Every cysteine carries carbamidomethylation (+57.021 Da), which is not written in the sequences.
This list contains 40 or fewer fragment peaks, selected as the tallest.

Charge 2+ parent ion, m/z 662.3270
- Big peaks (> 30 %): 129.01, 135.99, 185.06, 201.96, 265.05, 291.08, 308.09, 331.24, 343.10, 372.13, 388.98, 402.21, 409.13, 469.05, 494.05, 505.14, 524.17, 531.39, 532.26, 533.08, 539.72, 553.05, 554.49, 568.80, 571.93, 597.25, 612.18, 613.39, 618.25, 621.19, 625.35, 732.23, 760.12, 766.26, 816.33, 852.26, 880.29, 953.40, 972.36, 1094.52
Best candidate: QTLTDM(ox)LDVSGK, highly likely
Modifications: oxidation on M6
Formula: C54H94N14O22S
Monoisotopic mass: 1322.6388 Da
Error: +0.5 ppm
Explained intensity: 22%
Peaks accounted for: 129.01 = y_1-H2O, 201.96 = a_2, 291.08 = y_3, 343.10 = b_3, 505.14 = y_5, 618.25 = y_6, 880.29 = y_8, 1094.52 = y_10

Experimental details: Sample species: Trichodesmium erythraeum IMS101. Cleaved with trypsin. Instrument: Orbitrap Fusion. The fragment scans are low resolution (about ±0.5 m/z).